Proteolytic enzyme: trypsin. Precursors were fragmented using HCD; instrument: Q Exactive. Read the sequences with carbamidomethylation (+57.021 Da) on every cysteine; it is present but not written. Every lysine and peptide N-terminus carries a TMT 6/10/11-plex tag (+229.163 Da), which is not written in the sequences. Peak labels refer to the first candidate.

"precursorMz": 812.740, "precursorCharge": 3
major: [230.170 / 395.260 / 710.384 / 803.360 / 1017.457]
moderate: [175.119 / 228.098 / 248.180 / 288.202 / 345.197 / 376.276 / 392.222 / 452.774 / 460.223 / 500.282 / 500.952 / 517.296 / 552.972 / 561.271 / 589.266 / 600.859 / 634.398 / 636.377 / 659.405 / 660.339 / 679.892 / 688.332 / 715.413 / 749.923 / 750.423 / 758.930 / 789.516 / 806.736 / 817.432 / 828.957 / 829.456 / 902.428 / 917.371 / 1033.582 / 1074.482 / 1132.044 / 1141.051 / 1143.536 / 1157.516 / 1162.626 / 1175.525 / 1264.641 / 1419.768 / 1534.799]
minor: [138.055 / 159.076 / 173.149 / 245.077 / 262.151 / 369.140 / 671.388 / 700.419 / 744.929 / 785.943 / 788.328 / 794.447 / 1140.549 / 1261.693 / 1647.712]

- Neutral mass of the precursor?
  Neutral mass = 3 × (m/z − 1.00728) = 2435.198 Da.

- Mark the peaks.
  159.08	GT internal
175.12	y1
230.17	cleaved tag
245.08	DE internal
262.15	y2
345.20	b1
395.26	y5(2+)
452.77	y6(2+)
460.22	b2
517.30	y7(2+)
561.27	a3
589.27	b3
659.41	y4-NH3
660.34	a4
688.33	b4
710.38	y11(2+)
789.52	y5
803.36	b5
806.74	precursor-H2O(3+)
817.43	y13(2+)
902.43	b6
1017.46	b7
1033.58	y7
1074.48	b8
1157.52	b9-H2O
1162.63	y8
1175.53	b9
1261.69	y9
1419.77	y11
1534.80	y12
1647.71	b13

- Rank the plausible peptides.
  DDEVDVDGTVEEDLGKSR
ID confidence: 99%

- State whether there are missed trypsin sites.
  The sequence shows 1: after K16.

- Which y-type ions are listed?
  y1, y2, y5, y6, y7, y8, y9, y11, y12 and y13.